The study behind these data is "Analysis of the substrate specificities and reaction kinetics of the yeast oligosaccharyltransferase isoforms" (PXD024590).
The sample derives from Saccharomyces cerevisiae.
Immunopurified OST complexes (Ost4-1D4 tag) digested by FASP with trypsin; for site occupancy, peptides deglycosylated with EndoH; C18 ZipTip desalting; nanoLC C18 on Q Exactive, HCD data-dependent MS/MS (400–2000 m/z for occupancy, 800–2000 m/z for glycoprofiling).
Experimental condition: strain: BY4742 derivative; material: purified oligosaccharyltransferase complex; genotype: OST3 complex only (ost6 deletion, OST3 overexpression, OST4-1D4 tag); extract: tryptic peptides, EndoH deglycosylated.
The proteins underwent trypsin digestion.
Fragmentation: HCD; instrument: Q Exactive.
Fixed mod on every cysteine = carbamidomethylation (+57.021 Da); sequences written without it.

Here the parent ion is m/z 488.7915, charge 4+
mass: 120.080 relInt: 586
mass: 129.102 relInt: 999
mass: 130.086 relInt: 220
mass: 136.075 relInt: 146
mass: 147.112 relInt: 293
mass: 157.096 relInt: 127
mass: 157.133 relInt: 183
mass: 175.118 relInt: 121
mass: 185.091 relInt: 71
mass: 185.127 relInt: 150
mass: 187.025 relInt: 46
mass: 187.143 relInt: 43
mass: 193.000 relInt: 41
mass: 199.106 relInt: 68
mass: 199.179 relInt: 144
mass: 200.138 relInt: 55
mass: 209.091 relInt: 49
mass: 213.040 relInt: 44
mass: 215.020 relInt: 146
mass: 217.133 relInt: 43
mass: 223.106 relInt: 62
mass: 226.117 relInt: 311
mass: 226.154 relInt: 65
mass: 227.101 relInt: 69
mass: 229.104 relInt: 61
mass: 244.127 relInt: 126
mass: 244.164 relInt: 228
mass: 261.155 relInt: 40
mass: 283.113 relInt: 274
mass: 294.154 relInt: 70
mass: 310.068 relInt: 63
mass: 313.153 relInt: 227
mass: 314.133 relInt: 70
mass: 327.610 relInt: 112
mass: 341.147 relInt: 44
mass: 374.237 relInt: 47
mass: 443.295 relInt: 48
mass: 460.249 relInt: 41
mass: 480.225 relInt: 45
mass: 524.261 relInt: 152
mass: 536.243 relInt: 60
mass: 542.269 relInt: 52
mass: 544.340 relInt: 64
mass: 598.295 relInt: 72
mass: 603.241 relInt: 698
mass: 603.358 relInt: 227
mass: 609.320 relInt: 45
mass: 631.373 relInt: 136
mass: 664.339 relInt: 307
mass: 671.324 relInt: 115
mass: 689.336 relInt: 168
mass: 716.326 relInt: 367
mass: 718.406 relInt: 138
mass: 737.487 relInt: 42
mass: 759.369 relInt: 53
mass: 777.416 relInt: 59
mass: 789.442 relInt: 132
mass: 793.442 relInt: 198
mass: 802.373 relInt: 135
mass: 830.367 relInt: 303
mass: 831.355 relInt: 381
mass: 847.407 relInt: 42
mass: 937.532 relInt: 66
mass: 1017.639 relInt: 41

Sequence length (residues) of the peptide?
A total of 19 residues.

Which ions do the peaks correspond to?
y1-H2O 129.102
y1-NH3 130.086
y1 147.112
a2 157.096
b2 185.091
y2-H2O 226.154
y2 244.164
b3 314.133
y4 443.295
y5 544.340
y6 631.373
y7 718.406
y8 789.442
b9 937.532

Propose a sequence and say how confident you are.
SPEPIKATLILASSTAKPK (very high)